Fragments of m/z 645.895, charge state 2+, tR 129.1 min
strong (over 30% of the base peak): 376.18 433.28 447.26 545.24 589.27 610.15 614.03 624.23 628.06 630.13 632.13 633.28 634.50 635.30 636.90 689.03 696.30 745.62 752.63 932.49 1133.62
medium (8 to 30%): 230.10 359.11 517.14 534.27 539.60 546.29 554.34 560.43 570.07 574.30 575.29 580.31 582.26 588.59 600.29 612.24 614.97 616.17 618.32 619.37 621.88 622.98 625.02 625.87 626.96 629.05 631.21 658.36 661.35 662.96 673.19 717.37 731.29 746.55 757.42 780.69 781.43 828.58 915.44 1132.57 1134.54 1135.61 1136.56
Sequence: [+229.1629]-EWIVTGK[+229.1629]
Reliability: very high
Also possible: none found
Mods: a TMT 6/10/11-plex tag on the N-terminus and a TMT 6/10/11-plex tag on K7; Calculated monoisotopic mass: 1289.7749 Da; Share of listed intensity explained: 24%; Bond coverage: 6 of 6; Protein match: Spermatogenesis-associated serine-rich protein 2 (Spats2, Q8K1N4); Location: 80-86; Measured neutral mass: 1289.775 Da; Residues whose order the peaks leave open: none
Assignments: y1 376.18 | y2 433.28 | y3 534.27 | y4 633.28 | y6 932.49 | b1 359.11 | b2 545.24 | b3 658.36 | b4 757.42 | b6 915.44 | a2 or y3-NH3 517.14 | precursor-H2O^2+ 636.90 | b2 iso1 546.29

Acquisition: Source species: Mus musculus. Digested with trypsin. Instrument: Orbitrap Fusion Lumos, CID. Expect fragment mass errors of up to 0.5 m/z.